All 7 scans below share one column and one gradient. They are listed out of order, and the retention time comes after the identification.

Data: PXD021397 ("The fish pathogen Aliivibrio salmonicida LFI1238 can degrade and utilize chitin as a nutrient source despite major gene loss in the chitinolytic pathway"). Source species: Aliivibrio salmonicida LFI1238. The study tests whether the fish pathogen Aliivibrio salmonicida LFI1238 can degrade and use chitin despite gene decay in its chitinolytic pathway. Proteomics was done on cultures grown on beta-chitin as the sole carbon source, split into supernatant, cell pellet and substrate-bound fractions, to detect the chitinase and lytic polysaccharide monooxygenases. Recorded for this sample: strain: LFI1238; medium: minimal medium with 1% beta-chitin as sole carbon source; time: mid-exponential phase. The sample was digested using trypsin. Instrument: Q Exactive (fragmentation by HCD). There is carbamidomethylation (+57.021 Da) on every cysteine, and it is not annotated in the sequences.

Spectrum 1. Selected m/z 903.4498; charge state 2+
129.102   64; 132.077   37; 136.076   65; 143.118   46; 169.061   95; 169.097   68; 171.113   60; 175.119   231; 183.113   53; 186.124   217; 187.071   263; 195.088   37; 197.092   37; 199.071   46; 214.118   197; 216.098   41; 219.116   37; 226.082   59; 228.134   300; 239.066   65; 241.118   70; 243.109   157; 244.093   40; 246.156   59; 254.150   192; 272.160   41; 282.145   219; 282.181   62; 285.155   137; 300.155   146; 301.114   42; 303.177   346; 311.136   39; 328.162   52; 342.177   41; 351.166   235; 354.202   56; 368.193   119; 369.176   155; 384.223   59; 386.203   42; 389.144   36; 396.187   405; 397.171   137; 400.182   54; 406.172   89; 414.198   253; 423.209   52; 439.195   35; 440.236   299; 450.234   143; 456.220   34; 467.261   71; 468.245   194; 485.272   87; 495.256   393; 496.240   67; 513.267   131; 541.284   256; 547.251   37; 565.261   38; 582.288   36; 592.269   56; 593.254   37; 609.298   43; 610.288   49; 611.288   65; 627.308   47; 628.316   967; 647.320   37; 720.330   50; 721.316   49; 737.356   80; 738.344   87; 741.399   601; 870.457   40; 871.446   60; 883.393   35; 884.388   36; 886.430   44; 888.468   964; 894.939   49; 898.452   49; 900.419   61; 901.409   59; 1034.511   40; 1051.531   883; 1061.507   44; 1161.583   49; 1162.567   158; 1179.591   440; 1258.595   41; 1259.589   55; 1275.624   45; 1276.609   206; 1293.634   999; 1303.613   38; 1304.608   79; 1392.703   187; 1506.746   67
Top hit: EGLNVNQYFISTHGAR (99%)
Annotation: imm(Y) 136.08, int GL-CO 143.12, b(2)-H2O 169.06, int GL 171.11, y(1) 175.12, int NV-CO 186.12, b(2) 187.07, int HG 195.09, int NV 214.12, int LN 228.13, int NQ 243.11, y(2) 246.16, a(3) 272.16, b(3)-H2O 282.15, int GLN 285.16, b(3) 300.16, y(3) 303.18, int NVN 328.16, int VNQ 342.18, int GLNV 384.22, a(4) 386.20, b(4)-H2O 396.19, b(4)-NH3 397.17, int NQY 406.17, b(4) 414.20, y(4)-NH3 423.21, int QYF 439.20, y(4) 440.24, int NVNQ 456.22, a(5) 485.27, b(5)-H2O 495.26, b(5)-NH3 496.24, b(5) 513.27, y(5) 541.28, b(6)-H2O 609.30, b(6)-NH3 610.29, y(6)-NH3 611.29, b(6) 627.31, y(6) 628.32, y(11)^2 647.32, b(7)-H2O 737.36, b(7)-NH3 738.34, y(7) 741.40, y(8)-H2O 870.46, y(8)-NH3 871.45, y(8) 888.47, prec-NH3^2 894.94, b(8)-H2O 900.42, b(8)-NH3 901.41, y(9)-NH3 1034.51, y(9) 1051.53, y(10)-H2O 1161.58, y(10)-NH3 1162.57, y(10) 1179.59, y(11)-H2O 1275.62, y(11)-NH3 1276.61, y(11) 1293.63, y(12) 1392.70, y(13) 1506.75
Elution time: 30.6 minutes

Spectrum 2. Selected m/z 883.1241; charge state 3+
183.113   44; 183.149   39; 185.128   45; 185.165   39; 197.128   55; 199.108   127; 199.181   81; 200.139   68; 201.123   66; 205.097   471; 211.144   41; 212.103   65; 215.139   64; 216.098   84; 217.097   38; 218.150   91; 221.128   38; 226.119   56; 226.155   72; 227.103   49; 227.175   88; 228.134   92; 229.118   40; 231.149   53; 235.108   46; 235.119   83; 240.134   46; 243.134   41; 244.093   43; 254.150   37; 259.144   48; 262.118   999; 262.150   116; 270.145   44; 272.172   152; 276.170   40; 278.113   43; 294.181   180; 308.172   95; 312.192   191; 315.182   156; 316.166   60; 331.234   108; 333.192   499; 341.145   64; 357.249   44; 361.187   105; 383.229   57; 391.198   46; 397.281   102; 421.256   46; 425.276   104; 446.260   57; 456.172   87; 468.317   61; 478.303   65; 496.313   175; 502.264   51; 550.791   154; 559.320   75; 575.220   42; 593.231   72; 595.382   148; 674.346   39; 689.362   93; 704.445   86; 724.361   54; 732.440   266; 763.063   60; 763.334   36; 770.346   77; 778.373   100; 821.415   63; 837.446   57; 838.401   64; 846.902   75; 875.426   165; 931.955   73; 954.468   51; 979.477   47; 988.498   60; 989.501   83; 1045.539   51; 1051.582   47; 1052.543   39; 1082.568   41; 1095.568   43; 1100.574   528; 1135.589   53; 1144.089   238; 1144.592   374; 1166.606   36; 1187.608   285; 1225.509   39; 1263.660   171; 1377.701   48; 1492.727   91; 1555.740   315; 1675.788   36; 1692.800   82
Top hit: GFGVPTLIAVHPENDPKGEGWDIAK (99%)
Annotation: y(2)-H2O 200.14, y(2)-NH3 201.12, b(2) 205.10, y(2) 218.15, int GEG 244.09, int GVP 254.15, b(3) 262.12, int PTL-H2O 294.18, int AVH 308.17, int PTL 312.19, y(3) 331.23, a(4) 333.19, int PEN 341.15, b(4) 361.19, int LIAV 397.28, int IAVH 421.26, int PTLI 425.28, y(4) 446.26, int PEND 456.17, int PTLIA 496.31, y(9)^2 502.26, y(10)^2 550.79, int PTLIAV 595.38, y(6) 689.36, y(14)^2 778.37, y(15)^2 846.90, y(8) 875.43, y(17)^2 931.96, y(18)^2 988.50, y(10)-H2O 1082.57, y(20)^2 1095.57, y(10) 1100.57, y(21)^2 1144.09, y(21)^2 M+1 1144.59, y(14) 1555.74, y(15) 1692.80
Elution time: 41.3 minutes

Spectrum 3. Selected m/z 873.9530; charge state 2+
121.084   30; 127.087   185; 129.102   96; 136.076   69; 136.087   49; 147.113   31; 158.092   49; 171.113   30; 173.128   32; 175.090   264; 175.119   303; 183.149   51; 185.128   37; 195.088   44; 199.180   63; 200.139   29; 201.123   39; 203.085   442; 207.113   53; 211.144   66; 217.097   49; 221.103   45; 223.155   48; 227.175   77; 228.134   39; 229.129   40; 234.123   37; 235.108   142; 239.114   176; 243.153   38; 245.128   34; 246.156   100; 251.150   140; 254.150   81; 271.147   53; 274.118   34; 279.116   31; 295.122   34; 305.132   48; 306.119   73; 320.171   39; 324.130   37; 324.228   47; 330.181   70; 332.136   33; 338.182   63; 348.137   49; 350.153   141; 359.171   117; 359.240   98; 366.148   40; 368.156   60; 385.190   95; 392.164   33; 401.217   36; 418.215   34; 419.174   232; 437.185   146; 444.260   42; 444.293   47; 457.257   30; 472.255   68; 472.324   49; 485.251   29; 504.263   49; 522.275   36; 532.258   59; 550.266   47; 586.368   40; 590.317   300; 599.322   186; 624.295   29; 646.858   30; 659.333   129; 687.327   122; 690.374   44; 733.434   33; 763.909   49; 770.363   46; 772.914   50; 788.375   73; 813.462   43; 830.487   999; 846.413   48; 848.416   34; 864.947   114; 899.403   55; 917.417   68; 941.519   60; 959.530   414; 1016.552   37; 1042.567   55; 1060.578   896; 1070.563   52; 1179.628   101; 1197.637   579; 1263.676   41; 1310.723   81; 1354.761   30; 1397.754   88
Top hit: AMFSLHTEPFNIIAR (99%)
Annotation: y(1)-NH3 158.09, int SL-CO 173.13, a(2) 175.09, y(1) 175.12, int IA 185.13, int II-CO 199.18, int NI-CO 200.14, int SL 201.12, b(2) 203.09, int FS-CO 207.11, int FS-H2O 217.10, int HT-H2O 221.10, int LH-CO 223.16, int II 227.18, int NI 228.13, y(2)-NH3 229.13, int FS 235.11, int HT 239.11, int PF 245.13, y(2) 246.16, int LH 251.15, int MF 279.12, int SLH-H2O 320.17, int SLH 338.18, int MFS-H2O 348.14, b(3) 350.15, int PFN 359.17, y(3) 359.24, int MFS 366.15, int HTE 368.16, b(4)-H2O 419.17, b(4) 437.19, int PFNI 472.26, y(4) 472.32, int FSLH 485.25, y(9)-NH3^2 522.28, b(5)-H2O 532.26, b(5) 550.27, y(5) 586.37, y(10)-H2O^2 590.32, y(10)^2 599.32, y(11)-H2O^2 646.86, a(6) 659.33, b(6) 687.33, y(12)-H2O^2 690.37, y(6) 733.43, y(13)-H2O^2 763.91, b(7)-H2O 770.36, y(13)^2 772.91, b(7) 788.38, y(7)-NH3 813.46, y(7) 830.49, prec-H2O^2 864.95, b(8)-H2O 899.40, b(8) 917.42, y(8)-H2O 941.52, y(8) 959.53, y(9)-H2O 1042.57, y(9) 1060.58, y(10)-H2O 1179.63, y(10) 1197.64, y(11) 1310.72, y(12) 1397.75
Elution time: 43.1 minutes

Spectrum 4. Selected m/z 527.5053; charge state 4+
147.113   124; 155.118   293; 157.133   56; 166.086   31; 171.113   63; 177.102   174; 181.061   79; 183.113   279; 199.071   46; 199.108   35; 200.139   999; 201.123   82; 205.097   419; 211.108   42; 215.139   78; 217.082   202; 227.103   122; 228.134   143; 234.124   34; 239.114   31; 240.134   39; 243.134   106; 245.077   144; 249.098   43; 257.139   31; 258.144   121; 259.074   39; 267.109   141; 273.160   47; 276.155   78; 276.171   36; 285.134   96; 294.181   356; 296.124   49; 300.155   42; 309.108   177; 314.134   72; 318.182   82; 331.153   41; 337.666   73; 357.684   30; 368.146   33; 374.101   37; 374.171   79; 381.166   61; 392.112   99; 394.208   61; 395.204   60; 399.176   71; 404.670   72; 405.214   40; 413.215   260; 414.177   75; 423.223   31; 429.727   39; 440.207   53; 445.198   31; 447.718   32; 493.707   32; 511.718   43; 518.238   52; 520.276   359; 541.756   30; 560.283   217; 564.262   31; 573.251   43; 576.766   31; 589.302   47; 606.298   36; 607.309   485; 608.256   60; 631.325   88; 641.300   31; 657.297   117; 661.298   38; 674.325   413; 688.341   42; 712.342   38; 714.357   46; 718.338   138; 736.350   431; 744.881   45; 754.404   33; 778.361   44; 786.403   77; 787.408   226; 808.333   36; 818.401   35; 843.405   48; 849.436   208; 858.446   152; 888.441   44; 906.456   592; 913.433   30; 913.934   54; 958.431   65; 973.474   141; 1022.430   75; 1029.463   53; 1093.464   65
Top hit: NIDEM[+15.9949]LRM[+15.9949]VDALNFHEK (99%)
Annotation: y(1) 147.11, a(2) 200.14, b(2)-NH3 211.11, b(2) 228.13, y(2)-H2O 258.14, y(2) 276.16, int DAL 300.16, y(5)^2 337.67, int DEM[+15.9949]-H2O 374.10, int DEM[+15.9949] 392.11, y(6)^2 394.21, y(3)-H2O 395.20, int NFH 399.18, y(3) 413.22, int FHE 414.18, y(7)^2 429.73, b(8)^2 518.24, y(4) 560.28, int M[+15.9949]LRM[+15.9949] 564.26, y(5)-NH3 657.30, y(5) 674.33, y(11)^2 688.34, y(12)^2 744.88, y(13)-CH4SO^2 786.40, y(6) 787.41, y(13)^2 818.40, y(7) 858.45, y(8) 973.47
Elution time: 31.6 minutes

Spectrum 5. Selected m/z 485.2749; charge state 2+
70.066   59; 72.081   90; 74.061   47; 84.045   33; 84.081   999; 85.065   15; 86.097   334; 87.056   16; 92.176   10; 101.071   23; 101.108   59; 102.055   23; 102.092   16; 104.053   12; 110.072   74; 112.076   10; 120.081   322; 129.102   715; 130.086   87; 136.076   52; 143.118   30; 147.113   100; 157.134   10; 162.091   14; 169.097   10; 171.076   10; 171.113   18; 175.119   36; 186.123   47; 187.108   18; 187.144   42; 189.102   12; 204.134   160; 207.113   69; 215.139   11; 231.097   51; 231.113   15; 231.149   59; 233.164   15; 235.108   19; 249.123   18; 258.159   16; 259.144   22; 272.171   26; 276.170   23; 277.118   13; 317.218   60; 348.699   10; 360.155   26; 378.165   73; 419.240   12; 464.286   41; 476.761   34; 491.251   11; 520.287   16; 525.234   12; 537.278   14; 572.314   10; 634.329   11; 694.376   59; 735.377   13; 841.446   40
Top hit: KFTEFLGK (99%)
Annotation: imm(T) 74.06, imm(E-H2O) 84.05, imm(K-NH3) 84.08, imm(L/I) 86.10, a(1) 101.11, imm(E) 102.06, imm(F) 120.08, y(1)-H2O 129.10, y(1)-NH3 130.09, y(1) 147.11, y(2)-H2O 186.12, y(2)-NH3 187.11, y(2) 204.13, b(2)-H2O 258.16, b(2)-NH3 259.14, b(2) 276.17, y(3) 317.22, int FTE-H2O 360.16, int FTE 378.17, y(4) 464.29, prec-NH3^2 476.76, int TEFL 491.25, int FTEF 525.23, y(6) 694.38, y(7) 841.45
Elution time: 21.0 minutes

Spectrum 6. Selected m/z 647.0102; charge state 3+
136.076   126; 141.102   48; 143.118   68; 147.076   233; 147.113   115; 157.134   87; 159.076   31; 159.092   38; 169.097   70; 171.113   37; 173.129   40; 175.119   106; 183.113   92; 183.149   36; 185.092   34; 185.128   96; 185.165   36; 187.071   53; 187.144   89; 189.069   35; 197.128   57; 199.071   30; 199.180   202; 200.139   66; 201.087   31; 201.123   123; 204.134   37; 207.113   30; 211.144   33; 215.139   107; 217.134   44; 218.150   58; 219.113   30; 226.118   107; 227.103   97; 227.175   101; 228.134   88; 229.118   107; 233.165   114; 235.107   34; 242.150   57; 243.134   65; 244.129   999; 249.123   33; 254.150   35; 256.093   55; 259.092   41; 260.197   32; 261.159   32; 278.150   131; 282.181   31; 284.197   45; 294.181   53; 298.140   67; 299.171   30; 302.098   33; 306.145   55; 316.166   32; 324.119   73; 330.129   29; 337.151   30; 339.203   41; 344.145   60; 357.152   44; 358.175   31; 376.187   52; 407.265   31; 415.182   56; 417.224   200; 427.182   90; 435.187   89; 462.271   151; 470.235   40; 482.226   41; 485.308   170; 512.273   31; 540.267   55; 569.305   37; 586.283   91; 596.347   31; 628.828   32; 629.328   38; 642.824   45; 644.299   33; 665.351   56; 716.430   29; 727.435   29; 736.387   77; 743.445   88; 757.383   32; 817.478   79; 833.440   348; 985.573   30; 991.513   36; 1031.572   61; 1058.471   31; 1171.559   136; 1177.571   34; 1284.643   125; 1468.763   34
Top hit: LDDAIQRTEELIALNPQ (99%)
Annotation: y(1) 147.08, a(2) 201.12, y(2)-H2O 226.12, y(2)-NH3 227.10, b(2) 229.12, y(2) 244.13, int ALN 299.17, int DDA 302.10, b(3) 344.15, y(3) 358.18, b(4) 415.18, b(10)^2 586.28, b(11)^2 642.82, b(10) 1171.56, b(11) 1284.64, b(13) 1468.76
Elution time: 51.6 minutes

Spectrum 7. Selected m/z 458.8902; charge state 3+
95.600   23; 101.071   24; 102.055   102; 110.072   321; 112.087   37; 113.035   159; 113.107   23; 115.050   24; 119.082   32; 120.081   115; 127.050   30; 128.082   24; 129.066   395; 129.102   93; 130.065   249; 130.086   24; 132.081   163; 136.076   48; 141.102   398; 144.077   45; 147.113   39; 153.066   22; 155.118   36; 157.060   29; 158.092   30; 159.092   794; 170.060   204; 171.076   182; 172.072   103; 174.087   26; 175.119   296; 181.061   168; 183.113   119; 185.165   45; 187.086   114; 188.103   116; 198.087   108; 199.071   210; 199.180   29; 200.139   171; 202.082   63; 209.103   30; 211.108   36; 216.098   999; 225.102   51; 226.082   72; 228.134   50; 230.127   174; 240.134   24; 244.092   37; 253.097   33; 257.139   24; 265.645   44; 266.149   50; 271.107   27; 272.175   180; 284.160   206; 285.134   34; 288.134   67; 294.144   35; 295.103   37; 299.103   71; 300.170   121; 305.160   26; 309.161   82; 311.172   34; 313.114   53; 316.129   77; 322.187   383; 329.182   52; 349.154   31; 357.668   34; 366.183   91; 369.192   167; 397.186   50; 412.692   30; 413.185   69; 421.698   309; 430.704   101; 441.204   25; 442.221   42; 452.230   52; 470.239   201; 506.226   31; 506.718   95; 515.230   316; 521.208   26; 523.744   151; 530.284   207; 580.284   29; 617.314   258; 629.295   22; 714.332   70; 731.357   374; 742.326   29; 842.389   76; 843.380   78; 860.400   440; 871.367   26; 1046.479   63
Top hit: TNLWENSAHFR (99%)
Annotation: imm(E) 102.06, imm(H) 110.07, imm(R-NH3) 112.09, imm(F) 120.08, y(1)-NH3 158.09, imm(W) 159.09, int NS-CO 174.09, y(1) 175.12, a(2) 188.10, b(2)-H2O 198.09, b(2)-NH3 199.07, int NL-CO 200.14, int NS 202.08, int AH 209.10, b(2) 216.10, int EN-H2O 226.08, int NL 228.13, y(3)^2 230.13, int EN 244.09, int HF-CO 257.14, y(4)^2 265.65, int LW-CO 272.18, int HF 285.13, int WE-CO 288.13, int LW 300.17, y(2)-NH3 305.16, y(5)^2 309.16, b(3)-H2O 311.17, int WE 316.13, y(2) 322.19, b(3) 329.18, y(6)-NH3^2 357.67, y(6)^2 366.18, y(7)-H2O^2 421.70, y(7)^2 430.70, y(3)-NH3 442.22, y(8)-NH3^2 515.23, y(8)^2 523.74, y(4) 530.28, y(9)^2 580.28, y(5) 617.31, y(6)-NH3 714.33, y(6) 731.36, y(7)-H2O 842.39, y(7)-NH3 843.38, y(7) 860.40, y(8) 1046.48
Elution time: 23.5 minutes